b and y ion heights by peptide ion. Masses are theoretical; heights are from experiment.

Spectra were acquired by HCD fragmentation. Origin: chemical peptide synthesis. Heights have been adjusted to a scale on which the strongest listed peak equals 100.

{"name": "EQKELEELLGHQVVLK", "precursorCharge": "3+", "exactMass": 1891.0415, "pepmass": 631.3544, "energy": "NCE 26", "data": [[147.113,38,"y1"],[258.108,25,"b2"],[260.197,38,"y2"],[362.229,25,"y6^2"],[390.740,25,"y7^2"],[447.282,25,"y8^2"],[503.824,25,"y9^2"],[568.345,25,"y10^2"],[586.392,12,"y5"],[632.867,25,"y11^2"],[689.409,38,"y12^2"],[723.451,25,"y6"],[753.930,62,"y13^2"],[780.473,100,"y7"],[816.933,12,"b14^2"],[817.977,100,"y14^2"],[873.475,12,"b15^2"],[893.557,38,"y8"]]}

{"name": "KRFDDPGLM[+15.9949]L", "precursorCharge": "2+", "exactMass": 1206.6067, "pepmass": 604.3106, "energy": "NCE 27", "data": [[279.137,42,"y2"],[285.203,1,"b2"],[392.221,3,"y3"],[408.704,4,"b7^2"],[449.243,1,"y4"],[465.246,26,"b8^2"],[538.763,67,"b9^2"],[546.296,64,"y5"],[547.299,25,"b4"],[661.323,6,"y6"],[662.326,100,"b5"],[759.378,2,"b6"],[816.400,10,"b7"],[923.418,1,"y8"],[929.484,49,"b8"],[1076.519,2,"b9"],[1079.519,1,"y9"]]}

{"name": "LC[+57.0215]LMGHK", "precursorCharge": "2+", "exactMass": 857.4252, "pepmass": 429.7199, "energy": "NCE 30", "data": [[147.113,50,"y1"],[274.122,53,"b2"],[284.172,17,"y2"],[341.193,32,"y3"],[373.178,24,"y6^2"],[387.206,8,"b3"],[472.234,40,"y4"],[585.318,100,"y5"],[745.348,85,"y6"]]}